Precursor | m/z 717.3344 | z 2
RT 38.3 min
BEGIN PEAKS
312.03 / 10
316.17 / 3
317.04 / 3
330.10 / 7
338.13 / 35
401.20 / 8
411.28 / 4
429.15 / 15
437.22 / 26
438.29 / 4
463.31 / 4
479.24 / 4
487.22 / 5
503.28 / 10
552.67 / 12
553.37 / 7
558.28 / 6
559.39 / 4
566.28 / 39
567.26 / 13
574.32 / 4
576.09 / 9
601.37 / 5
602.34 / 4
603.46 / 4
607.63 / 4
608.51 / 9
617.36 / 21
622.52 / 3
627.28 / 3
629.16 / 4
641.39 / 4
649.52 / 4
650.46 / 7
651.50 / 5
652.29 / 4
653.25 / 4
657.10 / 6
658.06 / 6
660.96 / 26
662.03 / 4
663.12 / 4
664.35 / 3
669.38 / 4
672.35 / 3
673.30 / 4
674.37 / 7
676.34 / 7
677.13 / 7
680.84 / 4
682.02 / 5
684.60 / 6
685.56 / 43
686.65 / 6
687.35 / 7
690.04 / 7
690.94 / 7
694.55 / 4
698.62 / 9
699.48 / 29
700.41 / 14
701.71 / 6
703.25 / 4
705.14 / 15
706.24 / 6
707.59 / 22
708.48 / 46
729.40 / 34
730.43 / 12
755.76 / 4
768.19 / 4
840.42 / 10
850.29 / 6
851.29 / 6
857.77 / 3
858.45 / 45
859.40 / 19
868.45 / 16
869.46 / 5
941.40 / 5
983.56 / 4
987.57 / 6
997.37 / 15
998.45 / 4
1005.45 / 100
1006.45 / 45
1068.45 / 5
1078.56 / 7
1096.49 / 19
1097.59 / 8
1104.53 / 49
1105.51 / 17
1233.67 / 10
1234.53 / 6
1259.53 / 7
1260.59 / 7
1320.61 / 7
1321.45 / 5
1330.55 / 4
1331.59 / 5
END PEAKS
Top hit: LSEVM[Oxidation]EYEVYR [very strong, 99%]
Mods: oxidation on M5; Chemical formula: C63H96N14O22S; Monoisotopic mass: 1432.6544 Da; Precursor mass error: -0.1 ppm; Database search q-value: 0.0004; Stretches of unproven order: none
Peak identities: 312.03 = b3-H2O; 330.10 = b3; 338.13 = y2; 401.20 = a4; 411.28 = b4-H2O; 429.15 = b4; 437.22 = y3; 438.29 = y3 13C; 503.28 = y7++; 552.67 = y8++; 558.28 = b5-H2O; 566.28 = y4; 567.26 = y4 13C; 608.51 = y9-H2O++; 617.36 = y9++; 660.96 = y10++; 687.35 = b6-H2O; 708.48 = precursor-H2O++; 729.40 = y5; 730.43 = y5 13C; 840.42 = y6-H2O or a7; 850.29 = b7-H2O; 858.45 = y6; 859.40 = y6 13C; 868.45 = b7; 869.46 = b7 13C; 997.37 = b8; 998.45 = b8 13C; 1005.45 = y7; 1006.45 = y7 13C; 1068.45 = a9; 1078.56 = b9-H2O; 1096.49 = b9; 1097.59 = b9 13C; 1104.53 = y8; 1105.51 = y8 13C; 1233.67 = y9; 1234.53 = y9 13C; 1259.53 = b10; 1320.61 = y10; 1321.45 = y10 13C

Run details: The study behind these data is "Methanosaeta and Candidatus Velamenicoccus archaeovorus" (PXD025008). Experimental condition: run type: fraction series; organism: Methanosaeta and Candidatus Velamenicoccus archaeovorus (enrichment culture); material: cells; medium: methanogenic medium with limonene as carbon source; fraction: gel slice 01. The digesting enzyme was trypsin. The measurements used LTQ Orbitrap Velos as the mass spectrometer and CID for fragmentation. Fragments were measured at unit resolution, so match them within 0.5 m/z.